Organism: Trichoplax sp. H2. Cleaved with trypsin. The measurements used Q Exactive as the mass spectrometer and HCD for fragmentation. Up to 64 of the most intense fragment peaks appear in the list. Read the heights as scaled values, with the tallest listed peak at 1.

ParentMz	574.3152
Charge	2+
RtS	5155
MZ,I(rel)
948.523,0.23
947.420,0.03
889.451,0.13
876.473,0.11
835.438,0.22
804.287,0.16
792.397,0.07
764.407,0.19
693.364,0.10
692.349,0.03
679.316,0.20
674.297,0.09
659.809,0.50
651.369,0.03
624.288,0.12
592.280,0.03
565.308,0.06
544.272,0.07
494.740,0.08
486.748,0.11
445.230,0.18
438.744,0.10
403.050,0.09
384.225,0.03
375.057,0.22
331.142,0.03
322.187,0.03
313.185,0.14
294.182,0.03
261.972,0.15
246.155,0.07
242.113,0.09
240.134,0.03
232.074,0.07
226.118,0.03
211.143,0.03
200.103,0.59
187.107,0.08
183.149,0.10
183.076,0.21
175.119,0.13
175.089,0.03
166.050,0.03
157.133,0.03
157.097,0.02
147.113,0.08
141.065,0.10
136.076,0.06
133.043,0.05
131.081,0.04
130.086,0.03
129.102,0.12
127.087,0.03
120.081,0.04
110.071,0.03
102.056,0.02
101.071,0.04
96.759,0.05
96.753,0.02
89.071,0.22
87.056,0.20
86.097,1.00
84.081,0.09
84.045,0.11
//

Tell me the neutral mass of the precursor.
A neutral mass of 1146.616 Da follows from (m/z − 1.00728) × 2.

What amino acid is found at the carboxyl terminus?
Arginine, i.e. R.

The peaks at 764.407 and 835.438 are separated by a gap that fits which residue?
A difference of 71.031 is observed; it matches alanine (A), residue mass 71.037.

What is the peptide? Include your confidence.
{"AQLAAQYVQR": "very high, 99%"}

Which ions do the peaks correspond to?
175.119: y1 +R, 565.308: y4 +YVQ, 693.364: y5 +Q, 764.407: y6 +A, 835.438: y7 +A, 948.523: y8 +L, 200.103: b2 +AQ, 313.185: b3 +L, 384.225: b4 +A, 183.076: b2-NH3, 84.045: imm(Q-NH3), 86.097: imm(L/I), 101.071: imm(Q), 136.076: imm(Y)

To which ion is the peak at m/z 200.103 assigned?
The peak at m/z 200.103 belongs to b2, i.e. the first 2 residues (AQ), charge 1+.